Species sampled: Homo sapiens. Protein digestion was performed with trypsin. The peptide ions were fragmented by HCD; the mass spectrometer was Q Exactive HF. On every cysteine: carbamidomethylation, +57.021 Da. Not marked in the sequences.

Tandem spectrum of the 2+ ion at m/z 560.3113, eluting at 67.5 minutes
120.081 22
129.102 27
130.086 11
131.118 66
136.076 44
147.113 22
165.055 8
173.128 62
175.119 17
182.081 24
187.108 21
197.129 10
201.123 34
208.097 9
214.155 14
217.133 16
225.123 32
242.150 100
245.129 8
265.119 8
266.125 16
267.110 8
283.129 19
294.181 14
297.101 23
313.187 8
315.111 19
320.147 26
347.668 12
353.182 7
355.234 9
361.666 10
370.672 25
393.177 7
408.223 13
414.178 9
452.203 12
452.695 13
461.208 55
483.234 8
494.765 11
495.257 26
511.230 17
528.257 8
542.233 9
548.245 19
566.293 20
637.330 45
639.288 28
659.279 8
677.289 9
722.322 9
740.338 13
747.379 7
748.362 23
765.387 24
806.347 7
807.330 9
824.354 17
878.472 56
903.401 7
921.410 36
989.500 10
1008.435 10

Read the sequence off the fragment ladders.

Precursor (2+) at m/z 560.3113: neutral mass 1118.608 Da.

Reading from the C-terminal end, the y series starts at water plus a proton (19.018):
y1 147.113: +128.095 = K
y2 294.181: +147.068 = F
y3 408.223: +114.042 = N
y4 495.257: +87.034 = S
y5 566.293: +71.036 = A
y6 637.330: +71.037 = A
y7 765.387: +128.057 = Q
y8 878.472: +113.085 = L/I
Last y -> MH+ (whole peptide): 241.14 = a gap that could be L/I + Q

Beginning at a proton (1.007), read the b ions from the N-terminus:
b2 242.150: +241.143 = a gap that could be L/I + Q
b3 355.234: +113.084 = L/I

From these steps alone: [241.143 Da]LQAASNFK. Each L may be isoleucine.

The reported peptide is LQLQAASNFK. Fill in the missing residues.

Gap 241.143 -> LQ (241.143)
Its calculated mass is 1118.608 Da, and the precursor gives 1118.608.

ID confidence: very high
Marked peaks: {"147.11": "y1", "294.18": "y2", "408.22": "y3", "495.26": "y4", "566.29": "y5", "637.33": "y6", "765.39": "y7", "878.47": "y8", "242.15": "b2", "355.23": "b3", "129.10": "y1-18", "130.09": "y1-17", "747.38": "y7-18", "748.36": "y7-17", "989.50": "y9-17", "494.77": "y9-18(2+)", "225.12": "b2-17", "214.16": "a2", "313.19": "int(LQA)", "120.08": "imm F"}